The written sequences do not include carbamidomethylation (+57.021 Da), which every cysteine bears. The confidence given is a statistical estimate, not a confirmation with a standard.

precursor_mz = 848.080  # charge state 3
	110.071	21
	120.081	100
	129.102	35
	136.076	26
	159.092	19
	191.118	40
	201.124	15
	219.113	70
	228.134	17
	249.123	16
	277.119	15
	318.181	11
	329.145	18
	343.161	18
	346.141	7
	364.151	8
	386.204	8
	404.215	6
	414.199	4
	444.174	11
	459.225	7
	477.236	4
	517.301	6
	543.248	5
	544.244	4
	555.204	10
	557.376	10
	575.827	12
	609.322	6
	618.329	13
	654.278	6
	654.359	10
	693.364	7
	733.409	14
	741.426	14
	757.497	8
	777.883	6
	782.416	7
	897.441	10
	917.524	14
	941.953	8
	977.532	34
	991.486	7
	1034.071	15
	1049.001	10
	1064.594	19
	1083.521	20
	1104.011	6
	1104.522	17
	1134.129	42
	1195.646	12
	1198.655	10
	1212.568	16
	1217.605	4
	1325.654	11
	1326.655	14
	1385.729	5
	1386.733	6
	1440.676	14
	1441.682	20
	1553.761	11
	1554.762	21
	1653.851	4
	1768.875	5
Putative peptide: FAVQDVN[Deamidated]DVLDLEWDQHLEQK (confidence 85%)
Monoisotopic mass: 2541.2023 Da
Matched intensity: 56%
Protein: Nuclear pore complex protein Nup214 (NUP214, P35658)
Species: Homo sapiens
Residues the ladder does not order: F1-A2, N7-V9, E19-K21
Fragment annotation:
	110.071	21 immonium H
	120.081	100 immonium F
	129.102	35 y1-H2O+
	136.076	26 ?
	159.092	19 immonium W
	191.118	40 a2+
	201.124	15 ?
	219.113	70 b2+
	228.134	17 VQ internal
	249.123	16 ?
	277.119	15 ?
	318.181	11 b3+
	329.145	18 ?
	343.161	18 VQD internal
	346.141	7 ?
	364.151	8 ?
	386.204	8 y3-H2O+
	404.215	6 y3+
	414.199	4 AVQD internal
	444.174	11 ?
	459.225	7 ?
	477.236	4 ?
	517.301	6 y4+
	543.248	5 b5-H2O+
	544.244	4 b5-NH3+
	555.204	10 ?
	557.376	10 ?
	575.827	12 ?
	609.322	6 ?
	618.329	13 ?
	654.278	6 ?
	654.359	10 y5+
	693.364	7 ?
	733.409	14 ?
	741.426	14 ?
	757.497	8 ?
	777.883	6 ?
	782.416	7 y6+
	897.441	10 y7+
	917.524	14 ?
	941.953	8 y15++
	977.532	34 ?
	991.486	7 y16++
	1034.071	15 ?
	1049.001	10 y17++
	1064.594	19 ?
	1083.521	20 y8+
	1104.011	6 y18-H2O++
	1104.522	17 y18-NH3++
	1134.129	42 ?
	1195.646	12 ?
	1198.655	10 ?
	1212.568	16 y9+
	1217.605	4 ?
	1325.654	11 y10+
	1326.655	14 y10+ iso1
	1385.729	5 ?
	1386.733	6 ?
	1440.676	14 y11+
	1441.682	20 b13-H2O+
	1553.761	11 y12+
	1554.762	21 ?
	1653.851	4 ?
	1768.875	5 ?

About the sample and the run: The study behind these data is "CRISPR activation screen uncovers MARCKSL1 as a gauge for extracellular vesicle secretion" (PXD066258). Organism of origin: Homo sapiens. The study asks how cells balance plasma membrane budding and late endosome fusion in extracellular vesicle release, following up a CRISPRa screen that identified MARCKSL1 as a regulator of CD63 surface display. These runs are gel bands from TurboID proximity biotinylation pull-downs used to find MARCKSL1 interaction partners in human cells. The protease here was trypsin. The experiment used HCD for fragmentation.